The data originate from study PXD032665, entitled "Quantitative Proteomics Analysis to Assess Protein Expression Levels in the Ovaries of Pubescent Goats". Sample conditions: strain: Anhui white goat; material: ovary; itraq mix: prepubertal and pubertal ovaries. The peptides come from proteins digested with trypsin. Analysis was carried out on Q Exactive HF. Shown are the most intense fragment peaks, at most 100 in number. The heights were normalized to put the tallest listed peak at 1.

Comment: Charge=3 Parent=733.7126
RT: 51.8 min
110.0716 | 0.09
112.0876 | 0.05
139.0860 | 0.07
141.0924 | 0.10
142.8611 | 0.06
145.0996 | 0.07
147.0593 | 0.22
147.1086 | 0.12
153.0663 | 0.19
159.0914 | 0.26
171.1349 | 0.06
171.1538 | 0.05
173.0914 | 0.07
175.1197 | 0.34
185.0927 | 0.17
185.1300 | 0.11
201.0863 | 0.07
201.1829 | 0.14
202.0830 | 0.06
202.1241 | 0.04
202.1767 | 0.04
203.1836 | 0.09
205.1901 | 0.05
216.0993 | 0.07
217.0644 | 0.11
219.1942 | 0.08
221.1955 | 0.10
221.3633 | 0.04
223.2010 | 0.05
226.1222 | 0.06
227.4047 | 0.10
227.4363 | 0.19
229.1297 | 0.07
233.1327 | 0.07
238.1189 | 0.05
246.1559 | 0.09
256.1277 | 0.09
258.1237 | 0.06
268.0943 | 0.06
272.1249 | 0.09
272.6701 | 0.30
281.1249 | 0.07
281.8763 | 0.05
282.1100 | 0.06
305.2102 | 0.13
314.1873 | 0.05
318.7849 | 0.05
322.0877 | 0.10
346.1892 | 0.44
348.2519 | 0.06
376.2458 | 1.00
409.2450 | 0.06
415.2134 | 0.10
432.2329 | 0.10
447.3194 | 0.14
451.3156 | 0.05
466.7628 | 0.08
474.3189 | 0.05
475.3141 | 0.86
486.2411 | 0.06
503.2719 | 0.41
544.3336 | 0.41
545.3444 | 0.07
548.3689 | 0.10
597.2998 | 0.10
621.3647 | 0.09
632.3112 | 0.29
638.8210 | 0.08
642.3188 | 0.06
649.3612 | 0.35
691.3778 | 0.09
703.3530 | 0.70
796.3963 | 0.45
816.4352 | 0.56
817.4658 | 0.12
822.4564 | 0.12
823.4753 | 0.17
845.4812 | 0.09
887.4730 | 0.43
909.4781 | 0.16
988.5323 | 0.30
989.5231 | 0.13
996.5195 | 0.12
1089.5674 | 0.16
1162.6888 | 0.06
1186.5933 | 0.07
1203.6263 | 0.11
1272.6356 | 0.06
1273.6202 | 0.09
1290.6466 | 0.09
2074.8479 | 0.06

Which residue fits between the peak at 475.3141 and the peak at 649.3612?
The interval measures 174.0471 and matches cysteine (C) with propionamide, residue mass 174.0463.

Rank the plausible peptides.
(+304.21)-AVC(+71.04)M(+15.99)LSNTTAIAEAWAR
Estimated confidence: strong
Alternatives: n/a

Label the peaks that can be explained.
[(112.0876, "R-NH3 immonium"), (159.0914, "W immonium"), (173.0914, "internal TA"), (175.1197, "y1"), (185.1300, "internal AI"), (201.0863, "internal AE"), (202.0830, "internal SN"), (216.0993, "internal NT"), (229.1297, "y2-NH3"), (246.1559, "y2"), (258.1237, "internal AW"), (272.1249, "internal AEA"), (305.2102, "intact tag"), (322.0877, "internal C(+71.04)M(+15.99)"), (348.2519, "a1"), (376.2458, "b1"), (415.2134, "y3-NH3"), (432.2329, "y3"), (447.3194, "a2"), (475.3141, "b2"), (486.2411, "y4-NH3"), (503.2719, "y4"), (621.3647, "a3"), (632.3112, "y5"), (649.3612, "b3"), (703.3530, "y6"), (796.3963, "b4"), (816.4352, "y7"), (845.4812, "b5-CH4SO"), (887.4730, "y8"), (909.4781, "b5"), (988.5323, "y9"), (996.5195, "b6"), (1089.5674, "y10"), (1186.5933, "y11-NH3"), (1203.6263, "y11"), (1272.6356, "y12-H2O"), (1273.6202, "y12-NH3"), (1290.6466, "y12")]

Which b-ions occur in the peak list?
b1, b2, b3, b4, b5 and b6.